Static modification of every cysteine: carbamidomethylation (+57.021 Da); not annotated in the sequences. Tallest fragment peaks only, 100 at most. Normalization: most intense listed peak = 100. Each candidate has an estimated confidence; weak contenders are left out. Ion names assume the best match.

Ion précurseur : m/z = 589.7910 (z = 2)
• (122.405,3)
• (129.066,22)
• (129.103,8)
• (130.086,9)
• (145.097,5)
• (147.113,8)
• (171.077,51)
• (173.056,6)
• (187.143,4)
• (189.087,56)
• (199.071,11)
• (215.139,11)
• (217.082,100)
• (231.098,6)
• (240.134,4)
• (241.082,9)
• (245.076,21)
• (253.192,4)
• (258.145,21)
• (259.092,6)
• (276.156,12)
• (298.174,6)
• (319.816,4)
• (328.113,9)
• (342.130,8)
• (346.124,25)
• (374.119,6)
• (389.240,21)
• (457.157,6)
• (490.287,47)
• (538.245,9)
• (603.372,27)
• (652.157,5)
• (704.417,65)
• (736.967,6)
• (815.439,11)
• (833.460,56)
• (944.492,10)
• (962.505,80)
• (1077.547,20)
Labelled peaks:
- y1 +K, 147.113
- y2 +Q(deam), 276.156
- y3 +L, 389.240
- y4 +T, 490.287
- y5 +L, 603.372
- y6 +T, 704.417
- y7 +E, 833.460
- y8 +E, 962.505
- b2 +TD, 217.082
- b3 +E, 346.124
- y1-H2O, 129.103
- y1-NH3, 130.086
- y2-H2O, 258.145
- y8-H2O, 944.492
- b2-H2O, 199.071
- b3-H2O, 328.113
- b4-H2O, 457.157
- a2, 189.087
- TL-CO internal, 187.143
- TL internal, 215.139
- ET internal, 231.098
- EE-H2O internal, 241.082
- DE internal, 245.076
- EE internal, 259.092
- DEE internal, 374.119
Best candidate: TDEETLTLQ(deam)K
Confidence in the match: high, 99%
Calculated mass: 1177.5714 Da
Precursor mass error: -3.4 ppm
Share of listed intensity explained: 79%
Species: Homo sapiens

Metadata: The sample originates from Homo sapiens. Cleaved with trypsin. Tandem mass spectra were obtained by HCD.